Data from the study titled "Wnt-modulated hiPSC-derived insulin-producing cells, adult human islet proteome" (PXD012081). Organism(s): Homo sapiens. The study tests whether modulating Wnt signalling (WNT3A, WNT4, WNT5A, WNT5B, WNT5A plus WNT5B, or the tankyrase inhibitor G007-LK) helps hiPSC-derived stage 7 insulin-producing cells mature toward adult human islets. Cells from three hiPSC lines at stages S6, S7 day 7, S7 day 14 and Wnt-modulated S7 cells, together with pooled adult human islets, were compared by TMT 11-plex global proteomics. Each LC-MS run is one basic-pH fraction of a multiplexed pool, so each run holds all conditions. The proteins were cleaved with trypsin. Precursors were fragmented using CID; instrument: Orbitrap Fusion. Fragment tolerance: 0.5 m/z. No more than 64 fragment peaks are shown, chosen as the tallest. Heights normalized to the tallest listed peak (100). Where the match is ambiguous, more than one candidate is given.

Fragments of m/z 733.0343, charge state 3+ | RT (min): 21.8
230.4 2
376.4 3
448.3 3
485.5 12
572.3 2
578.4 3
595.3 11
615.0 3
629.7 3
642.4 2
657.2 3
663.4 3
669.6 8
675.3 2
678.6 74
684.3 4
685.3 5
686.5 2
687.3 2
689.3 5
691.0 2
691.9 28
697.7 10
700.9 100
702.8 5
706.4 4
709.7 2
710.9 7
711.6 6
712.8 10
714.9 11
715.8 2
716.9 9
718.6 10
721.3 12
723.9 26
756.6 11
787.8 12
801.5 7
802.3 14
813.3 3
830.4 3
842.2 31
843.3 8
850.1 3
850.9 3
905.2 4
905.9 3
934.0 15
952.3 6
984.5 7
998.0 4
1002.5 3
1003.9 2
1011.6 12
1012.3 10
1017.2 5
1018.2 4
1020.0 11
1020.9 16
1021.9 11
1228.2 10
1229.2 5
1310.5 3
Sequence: [+229.1629]-TGPSLAGRPSSDSC[+57.0215]PPPER (99%)
Modifications: a TMT 6/10/11-plex tag on the N-terminus and carbamidomethylation on C14
Matched intensity: 34%
Bond coverage: 8 of 18
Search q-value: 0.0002
Measured neutral mass: 2196.081 Da
Marked peaks: [(485.5, "b8 2+ or b3"), (572.3, "b4"), (578.4, "y5-NH3"), (595.3, "y5"), (615.0, "y11 2+"), (678.6, "b12 2+"), (685.3, "b5"), (686.5, "b5 M+1"), (721.3, "y13 2+"), (756.6, "b6 or y14 2+"), (802.3, "b14 2+"), (842.2, "y7"), (843.3, "y7 M+1"), (934.0, "y18 2+"), (1012.3, "b18 2+")]